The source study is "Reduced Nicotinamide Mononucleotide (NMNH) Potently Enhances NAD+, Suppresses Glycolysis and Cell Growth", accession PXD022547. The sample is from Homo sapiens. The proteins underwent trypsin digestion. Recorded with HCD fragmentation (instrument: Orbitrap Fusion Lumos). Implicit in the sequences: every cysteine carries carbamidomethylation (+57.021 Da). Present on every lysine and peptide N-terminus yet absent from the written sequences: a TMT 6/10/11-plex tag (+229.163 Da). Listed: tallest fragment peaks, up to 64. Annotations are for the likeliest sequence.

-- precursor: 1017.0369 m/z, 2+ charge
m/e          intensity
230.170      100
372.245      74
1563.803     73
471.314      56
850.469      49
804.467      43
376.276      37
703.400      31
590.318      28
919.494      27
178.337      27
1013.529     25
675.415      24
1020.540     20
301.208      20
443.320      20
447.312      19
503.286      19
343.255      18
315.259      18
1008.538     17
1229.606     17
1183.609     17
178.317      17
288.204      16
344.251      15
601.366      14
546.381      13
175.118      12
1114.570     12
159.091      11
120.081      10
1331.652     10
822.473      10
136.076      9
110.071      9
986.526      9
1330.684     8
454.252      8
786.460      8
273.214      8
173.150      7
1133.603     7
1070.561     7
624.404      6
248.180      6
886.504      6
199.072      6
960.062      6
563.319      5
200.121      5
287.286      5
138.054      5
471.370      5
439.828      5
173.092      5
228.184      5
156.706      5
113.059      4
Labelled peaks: 376.276 = y1 +K; 447.312 = y2 +A; 546.381 = y3 +V; 804.467 = y5 +EE; 919.494 = y6 +N(deam); 1020.540 = y7 +T; 1183.609 = y8 +Y; 1330.684 = y9 +F; 343.255 = b1 +L; 503.286 = b2 +C; 590.318 = b3 +S; 703.400 = b4 +L; 850.469 = b5 +F; 1013.529 = b6 +Y; 1114.570 = b7 +T; 1229.606 = b8 +N(deam); 786.460 = y5-H2O; 315.259 = a1; 822.473 = a5; 120.081 = Imm-F; 136.076 = Imm-Y; 230.170 = tag ion
Leading candidate: LCSLFYTN(deam)EEVAK - near certain, 99%
Chemical formula: C86[13C]8H147N17[15N]2O28S
Calculated mass: 2032.0593 Da
Precursor error: -0.0 ppm
Share of listed intensity explained: 50%
Bond coverage: 11 of 12
From protein: Matrin-3 (MATR3, P43243)
Protein's organism: Homo sapiens